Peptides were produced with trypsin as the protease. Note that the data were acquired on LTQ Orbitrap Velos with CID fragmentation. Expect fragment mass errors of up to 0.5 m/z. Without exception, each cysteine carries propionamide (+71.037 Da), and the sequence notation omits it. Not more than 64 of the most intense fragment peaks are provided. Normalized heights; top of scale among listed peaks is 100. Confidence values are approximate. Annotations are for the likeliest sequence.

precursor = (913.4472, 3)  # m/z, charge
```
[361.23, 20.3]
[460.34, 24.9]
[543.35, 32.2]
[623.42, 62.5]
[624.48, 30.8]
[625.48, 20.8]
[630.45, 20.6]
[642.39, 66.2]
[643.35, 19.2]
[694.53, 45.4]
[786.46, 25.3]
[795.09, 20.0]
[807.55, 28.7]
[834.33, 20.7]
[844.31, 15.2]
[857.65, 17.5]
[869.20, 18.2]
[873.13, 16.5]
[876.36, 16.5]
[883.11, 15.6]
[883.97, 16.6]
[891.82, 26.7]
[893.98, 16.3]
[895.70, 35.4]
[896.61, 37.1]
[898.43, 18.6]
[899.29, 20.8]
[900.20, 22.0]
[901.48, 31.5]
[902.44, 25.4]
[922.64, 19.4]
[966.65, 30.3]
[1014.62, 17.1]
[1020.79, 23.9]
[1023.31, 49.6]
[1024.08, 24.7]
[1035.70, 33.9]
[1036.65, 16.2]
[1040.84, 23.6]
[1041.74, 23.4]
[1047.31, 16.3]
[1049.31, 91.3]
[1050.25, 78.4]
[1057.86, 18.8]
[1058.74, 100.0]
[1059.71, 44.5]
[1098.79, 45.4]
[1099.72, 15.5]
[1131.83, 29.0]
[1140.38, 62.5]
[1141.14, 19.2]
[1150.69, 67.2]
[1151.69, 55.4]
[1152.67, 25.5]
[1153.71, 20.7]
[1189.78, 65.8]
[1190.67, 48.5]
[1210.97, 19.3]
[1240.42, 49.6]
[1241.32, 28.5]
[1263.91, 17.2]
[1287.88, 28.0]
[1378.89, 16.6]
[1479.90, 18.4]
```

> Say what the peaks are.
y3 = 361.23, y4 = 460.34, b4 = 543.35, y5 = 623.42, y5 M+1 = 624.48, b12 2+ = 630.45, b5 = 642.39, b5 M+1 = 643.35, y6 = 694.53, b7 = 786.46, b15 2+ = 795.09, y7 = 807.55, b17-H2O 2+ = 900.20, y8 = 922.64, b18 2+ = 966.65, y19 2+ = 1020.79, b19 2+ = 1023.31, y9 = 1035.70, y9 M+1 = 1036.65, y20 2+ = 1049.31, b20 2+ = 1058.74, y21 2+ = 1098.79, b21 2+ = 1140.38, y10 = 1150.69, y10 M+1 = 1151.69, b22 2+ = 1189.78, b23 2+ = 1240.42, y11 = 1263.91, b24-H2O 2+ = 1287.88, y12 = 1378.89, y13 = 1479.90

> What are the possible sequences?
1. NWNQVGSSNSNATDIDLDLAYVTLK: firm, 99%

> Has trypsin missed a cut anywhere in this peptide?
None were missed.

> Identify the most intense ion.
m/z 1058.74 is identified as b20 2+, representing the first 20 residues (NWNQVGSSNSNATDIDLDLA), charge 2+.

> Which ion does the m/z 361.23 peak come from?
m/z 361.23 corresponds to y3, i.e. the last 3 residues (TLK), charge 1+.